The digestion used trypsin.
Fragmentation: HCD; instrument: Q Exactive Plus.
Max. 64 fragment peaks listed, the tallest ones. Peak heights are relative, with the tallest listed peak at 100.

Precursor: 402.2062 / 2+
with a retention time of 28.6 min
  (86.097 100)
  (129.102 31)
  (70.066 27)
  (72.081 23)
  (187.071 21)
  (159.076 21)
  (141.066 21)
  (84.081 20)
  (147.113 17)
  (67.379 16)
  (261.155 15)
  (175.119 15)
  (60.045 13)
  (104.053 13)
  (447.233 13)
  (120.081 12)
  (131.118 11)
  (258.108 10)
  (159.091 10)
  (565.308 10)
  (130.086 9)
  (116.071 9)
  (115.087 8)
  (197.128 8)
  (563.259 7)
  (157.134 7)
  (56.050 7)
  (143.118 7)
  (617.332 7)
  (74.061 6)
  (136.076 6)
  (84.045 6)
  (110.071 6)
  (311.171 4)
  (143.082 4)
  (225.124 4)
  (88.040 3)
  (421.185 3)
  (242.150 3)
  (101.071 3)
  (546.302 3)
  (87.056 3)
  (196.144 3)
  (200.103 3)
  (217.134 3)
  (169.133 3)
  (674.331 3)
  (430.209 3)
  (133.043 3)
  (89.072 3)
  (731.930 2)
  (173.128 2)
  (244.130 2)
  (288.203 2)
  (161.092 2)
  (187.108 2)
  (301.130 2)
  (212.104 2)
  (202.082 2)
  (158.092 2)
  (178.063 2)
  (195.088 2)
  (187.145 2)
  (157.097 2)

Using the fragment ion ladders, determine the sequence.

Neutral precursor mass: 802.398 Da, from m/z 402.2062 at charge 2+.

Series: y; read from: C-terminus; start: water plus a proton (19.018):
y1 147.113: +128.095 = K
y2 261.155: +114.042 = N
y3 447.233: +186.078 = W
y4 546.302: +99.069 = V
Spacing between the final y ion and MH+: 257.10 = tentatively A + W, or C(+57.02) + P, or E + Q, order unknown

The b-ion series, read from the N-terminus, with a start of 1.007 (one proton):
b(n) 187.071: +186.064 = tentatively W, or A + D, or E + G, order unknown
b(n) 258.108: +71.037 = A

These steps get as far as <186.064>AVWNK, leaving the gaps open.

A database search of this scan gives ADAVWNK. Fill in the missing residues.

The gap of 186.064 is AD, calculated 186.064.
Peptide mass: 802.397 Da (calculated).

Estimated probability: 0.99
Peaks accounted for: y1 = 147.113, y2 = 261.155, y3 = 447.233, y4 = 546.302, b2 = 187.071, b3 = 258.108, y1-H2O = 129.102, y1-NH3 = 130.086, y2-NH3 = 244.130, y3-NH3 = 430.209, a2 = 159.076, Imm-V = 72.081, Imm-K-NH3 = 84.081, Imm-N = 87.056, Imm-D = 88.040, Imm-W = 159.091